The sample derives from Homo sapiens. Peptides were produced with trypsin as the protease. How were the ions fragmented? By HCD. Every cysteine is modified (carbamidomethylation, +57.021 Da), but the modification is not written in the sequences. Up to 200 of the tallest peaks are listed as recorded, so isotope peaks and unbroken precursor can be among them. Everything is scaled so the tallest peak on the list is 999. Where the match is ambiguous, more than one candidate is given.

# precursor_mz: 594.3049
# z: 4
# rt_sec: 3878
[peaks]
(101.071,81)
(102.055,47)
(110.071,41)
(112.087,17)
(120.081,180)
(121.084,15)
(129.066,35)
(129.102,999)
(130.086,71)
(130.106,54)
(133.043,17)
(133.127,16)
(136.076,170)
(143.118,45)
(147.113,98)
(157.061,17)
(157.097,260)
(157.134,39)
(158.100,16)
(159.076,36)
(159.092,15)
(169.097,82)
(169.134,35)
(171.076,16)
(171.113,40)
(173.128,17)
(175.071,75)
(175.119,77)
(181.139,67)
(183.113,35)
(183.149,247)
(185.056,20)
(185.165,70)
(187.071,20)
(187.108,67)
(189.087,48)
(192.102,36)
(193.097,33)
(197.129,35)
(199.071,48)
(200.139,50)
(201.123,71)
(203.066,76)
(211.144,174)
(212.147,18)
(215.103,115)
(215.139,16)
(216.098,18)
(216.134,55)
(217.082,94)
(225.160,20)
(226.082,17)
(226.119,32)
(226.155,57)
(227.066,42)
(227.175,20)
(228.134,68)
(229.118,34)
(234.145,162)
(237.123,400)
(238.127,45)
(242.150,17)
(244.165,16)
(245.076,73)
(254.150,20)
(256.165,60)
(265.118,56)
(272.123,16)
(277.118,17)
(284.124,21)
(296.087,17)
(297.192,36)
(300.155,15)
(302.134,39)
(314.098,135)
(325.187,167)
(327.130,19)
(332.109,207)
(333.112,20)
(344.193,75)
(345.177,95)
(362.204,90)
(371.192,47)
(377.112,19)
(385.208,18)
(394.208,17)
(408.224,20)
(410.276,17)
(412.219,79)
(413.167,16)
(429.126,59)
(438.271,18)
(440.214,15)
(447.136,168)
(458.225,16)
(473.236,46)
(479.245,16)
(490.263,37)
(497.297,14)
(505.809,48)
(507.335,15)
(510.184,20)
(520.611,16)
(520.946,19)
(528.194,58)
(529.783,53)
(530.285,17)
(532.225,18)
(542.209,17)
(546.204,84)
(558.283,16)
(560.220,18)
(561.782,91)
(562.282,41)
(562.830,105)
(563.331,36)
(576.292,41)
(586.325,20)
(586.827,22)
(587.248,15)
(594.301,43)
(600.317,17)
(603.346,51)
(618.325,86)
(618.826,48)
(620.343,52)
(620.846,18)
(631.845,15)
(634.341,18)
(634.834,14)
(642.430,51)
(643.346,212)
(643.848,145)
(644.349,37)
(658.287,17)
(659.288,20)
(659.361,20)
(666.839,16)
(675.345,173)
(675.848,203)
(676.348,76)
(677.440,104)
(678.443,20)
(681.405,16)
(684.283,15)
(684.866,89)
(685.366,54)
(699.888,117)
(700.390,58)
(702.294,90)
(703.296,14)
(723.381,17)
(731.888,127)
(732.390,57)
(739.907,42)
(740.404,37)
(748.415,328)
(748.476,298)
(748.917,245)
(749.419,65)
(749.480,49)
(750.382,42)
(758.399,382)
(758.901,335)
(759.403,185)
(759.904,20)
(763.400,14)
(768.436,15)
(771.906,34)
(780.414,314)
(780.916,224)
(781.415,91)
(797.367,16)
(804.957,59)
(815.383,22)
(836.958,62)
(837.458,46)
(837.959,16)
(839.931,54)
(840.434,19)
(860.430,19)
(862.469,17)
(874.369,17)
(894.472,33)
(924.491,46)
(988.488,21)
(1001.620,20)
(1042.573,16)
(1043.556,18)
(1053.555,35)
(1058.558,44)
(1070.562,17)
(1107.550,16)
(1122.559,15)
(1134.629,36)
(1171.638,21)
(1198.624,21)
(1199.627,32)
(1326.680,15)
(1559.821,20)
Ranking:
1. GVVDSEDLPLNISREM[Oxidation]LQQSK (almost certain)
Monoisotopic mass: 2373.1846 Da
Error: +2.5 ppm
Residues whose order the peaks leave open: G1-V2, S13-R14
Fragment assignments: y(1) +K 147.113, y(2) +S 234.145, y(3) +Q 362.204, y(4) +Q 490.263, y(5) +L 603.346, y(6) +M[Oxidation] 750.382, y(7)^2 +E 440.214, y(9) +SR 1122.559, y(9)^2 561.782, y(10)^2 +I 618.325, y(11)^2 +N 675.345, y(12)^2 +L 731.888, y(13) +P 1559.821, y(13)^2 780.414, y(13)^3 520.611, y(14)^2 +L 836.958, y(15)^2 +D 894.472, b(2) +GV 157.097, b(3) +V 256.165, b(4) +D 371.192, b(5) +S 458.225, b(7) +ED 702.294, b(8) +L 815.383, y(1)-NH3 130.086, y(2)-H2O 216.134, y(3)-H2O 344.193, y(3)-NH3 345.177, y(4)-NH3 473.236, y(4)-NH3^2 237.123, y(5)-NH3 586.325, y(9)-CH4SO 1058.558, y(9)-CH4SO^2 529.783, y(10)-CH4SO 1171.638, y(11)-CH4SO^2 643.346, y(11)-NH3^2 666.839, y(12)-CH4SO^2 699.888, y(12)-NH3^2 723.381, y(13)-CH4SO^2 748.415, y(13)-NH3^2 771.906, y(14)-CH4SO^2 804.957, y(15)-CH4SO^2 862.469, b(7)-H2O 684.283, b(8)-H2O 797.367, a(2) 129.102, prec^4 594.301, VDS-H2O internal 284.124, VDS internal 302.134, DSE-H2O internal 314.098, PLN internal 325.187, DSE internal 332.109, LPLN internal 438.271, DSED internal 447.136, PLNISR internal 681.405, Imm-Q 101.071, Imm-E 102.055, Imm-R-NH3 112.087, a(2) isotope 130.106, b(2) isotope 158.100, DSE internal isotope 333.112, y(13)^3 isotope 520.946, y(9)-CH4SO^2 isotope 530.285, y(9)^2 isotope 562.282, y(10)^2 isotope 618.826, y(11)-CH4SO^2 isotope 643.848, y(11)-CH4SO^2 2nd isotope 644.349, y(11)^2 isotope 675.848, y(11)^2 2nd isotope 676.348, y(12)-CH4SO^2 isotope 700.390, b(7) isotope 703.296, y(12)^2 isotope 732.390, y(13)-CH4SO^2 isotope 748.917, y(13)-CH4SO^2 2nd isotope 749.419, y(13)^2 isotope 780.916, y(13)^2 2nd isotope 781.415, y(14)^2 isotope 837.458, y(14)^2 2nd isotope 837.959